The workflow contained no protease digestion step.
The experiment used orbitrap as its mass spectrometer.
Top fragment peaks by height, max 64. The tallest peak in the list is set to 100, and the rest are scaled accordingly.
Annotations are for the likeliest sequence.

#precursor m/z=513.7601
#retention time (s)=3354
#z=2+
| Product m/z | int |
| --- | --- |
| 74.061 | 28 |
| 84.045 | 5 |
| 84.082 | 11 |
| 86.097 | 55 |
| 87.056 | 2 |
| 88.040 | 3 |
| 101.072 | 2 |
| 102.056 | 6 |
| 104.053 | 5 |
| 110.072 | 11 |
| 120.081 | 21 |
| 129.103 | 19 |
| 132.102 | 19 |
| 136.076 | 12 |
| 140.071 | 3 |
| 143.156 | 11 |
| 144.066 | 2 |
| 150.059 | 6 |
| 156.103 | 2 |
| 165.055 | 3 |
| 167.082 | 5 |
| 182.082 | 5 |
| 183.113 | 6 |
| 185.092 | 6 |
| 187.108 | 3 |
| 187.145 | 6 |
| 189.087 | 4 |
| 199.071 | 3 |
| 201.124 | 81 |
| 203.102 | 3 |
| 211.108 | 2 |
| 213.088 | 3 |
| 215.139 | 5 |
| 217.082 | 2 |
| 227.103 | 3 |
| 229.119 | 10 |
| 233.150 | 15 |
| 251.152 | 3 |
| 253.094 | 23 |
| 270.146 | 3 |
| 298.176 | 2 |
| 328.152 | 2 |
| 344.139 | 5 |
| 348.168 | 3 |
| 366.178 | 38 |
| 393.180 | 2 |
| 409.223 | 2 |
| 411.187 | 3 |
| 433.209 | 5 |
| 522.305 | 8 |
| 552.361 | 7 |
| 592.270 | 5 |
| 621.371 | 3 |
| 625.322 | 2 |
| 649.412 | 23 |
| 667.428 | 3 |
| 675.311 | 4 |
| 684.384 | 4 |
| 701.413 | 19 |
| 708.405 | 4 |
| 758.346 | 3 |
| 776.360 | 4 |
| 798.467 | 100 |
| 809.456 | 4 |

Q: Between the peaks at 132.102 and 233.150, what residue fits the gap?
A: The gap comes to 101.048. The residue that fits is threonine (T), residue mass 101.048.

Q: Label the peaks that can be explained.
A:
m/z 132.10: y1
m/z 233.15: y2
m/z 253.09: b2
m/z 366.18: b3
m/z 592.27: b5
m/z 215.14: y2-H2O
m/z 348.17: b3-H2O
m/z 675.31: b6-H2O
m/z 776.36: b7-H2O
m/z 88.04: a1
m/z 328.15: internal PET
m/z 74.06: immonium T
m/z 84.05: immonium E-H2O
m/z 86.10: immonium L/I
m/z 102.06: immonium E
m/z 110.07: immonium H

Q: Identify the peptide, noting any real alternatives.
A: DHLPETTTI (99%)

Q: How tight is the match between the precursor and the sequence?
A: Computed m/z 513.7587, giving +2.6 ppm error.